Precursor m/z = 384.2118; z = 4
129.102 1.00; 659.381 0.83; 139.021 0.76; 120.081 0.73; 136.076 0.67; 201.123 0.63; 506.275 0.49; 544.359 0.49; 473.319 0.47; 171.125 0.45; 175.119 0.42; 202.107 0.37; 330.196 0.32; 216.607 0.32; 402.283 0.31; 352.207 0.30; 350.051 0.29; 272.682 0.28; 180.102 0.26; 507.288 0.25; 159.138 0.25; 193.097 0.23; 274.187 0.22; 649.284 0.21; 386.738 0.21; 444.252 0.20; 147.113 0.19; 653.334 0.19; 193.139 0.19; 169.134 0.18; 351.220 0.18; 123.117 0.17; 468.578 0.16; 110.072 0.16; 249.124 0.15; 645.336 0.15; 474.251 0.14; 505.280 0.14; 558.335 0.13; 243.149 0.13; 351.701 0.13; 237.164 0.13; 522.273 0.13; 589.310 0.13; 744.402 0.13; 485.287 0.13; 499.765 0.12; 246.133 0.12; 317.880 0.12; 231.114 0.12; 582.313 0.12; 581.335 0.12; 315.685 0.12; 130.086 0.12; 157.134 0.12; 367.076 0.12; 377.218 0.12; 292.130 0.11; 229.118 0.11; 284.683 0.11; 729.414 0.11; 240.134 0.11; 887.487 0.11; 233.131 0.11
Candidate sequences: {"IKEFEDIDAAKVR": "firm"}
PTMs: none; Calculated mass: 1532.8199 Da; Matched intensity: 32%; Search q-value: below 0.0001; Protein match: Transcription initiation factor TFIID subunit 3 (Taf3, Q5HZG4); Residues the ladder does not order: K2-E3, F4-E5
Assigned peaks: imm F at 120.081, y1 at 175.119, y4^2 at 237.164, y5^2 at 272.682, y2 at 274.187, y6^2 at 330.196, y7^2 at 386.738, y3 at 402.283, y8^2 at 444.252, y4 at 473.319, y12^3 at 474.251, y9-18^2 at 499.765, y5 at 544.359, y10^2 at 582.313, y6 at 659.381, y8 at 887.487

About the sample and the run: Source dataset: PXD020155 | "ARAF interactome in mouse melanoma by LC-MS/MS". In terms of species, the sample is from Mus musculus. Proteolytic enzyme: trypsin. How were the spectra acquired? On Q Exactive HF-X, using HCD.